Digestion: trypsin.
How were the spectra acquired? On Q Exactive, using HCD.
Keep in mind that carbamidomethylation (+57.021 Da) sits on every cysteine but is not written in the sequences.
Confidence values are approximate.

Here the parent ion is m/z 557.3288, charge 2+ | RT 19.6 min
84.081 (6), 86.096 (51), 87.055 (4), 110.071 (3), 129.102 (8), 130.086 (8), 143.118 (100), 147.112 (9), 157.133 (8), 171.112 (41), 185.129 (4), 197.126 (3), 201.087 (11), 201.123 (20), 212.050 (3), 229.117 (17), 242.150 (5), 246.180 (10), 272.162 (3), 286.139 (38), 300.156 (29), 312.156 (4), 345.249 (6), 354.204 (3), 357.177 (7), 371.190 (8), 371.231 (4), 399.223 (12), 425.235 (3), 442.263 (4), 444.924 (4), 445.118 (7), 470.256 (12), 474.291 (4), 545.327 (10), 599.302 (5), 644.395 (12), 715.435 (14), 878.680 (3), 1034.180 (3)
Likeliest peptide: GIDLAVAEVVK
Conf.: 99%
Also possible: none close
Modifications: none; Theoretical neutral mass: 1112.6441 Da; Cleavages seen: 9 of 10; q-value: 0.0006
Fragment annotation:
* 143.12 = a2
* 86.10 = imm(L/I)
* 171.11 = b2
* 286.14 = b3
* 300.16 = internal DLA
* 201.12 = internal ID-CO
* 229.12 = internal ID
* 715.44 = y7
* 399.22 = b4
* 644.40 = y6
* 470.26 = b5
* 201.09 = internal AE
* 246.18 = y2
* 545.33 = y5
* 147.11 = y1
* 371.19 = internal AVAE
* 130.09 = y1-NH3
* 129.10 = y1-H2O
* 157.13 = internal LA-CO
* 345.25 = y3
* 84.08 = imm(K-NH3)
* 242.15 = internal AVA
* 442.26 = a5
* 474.29 = y4
* 185.13 = internal LA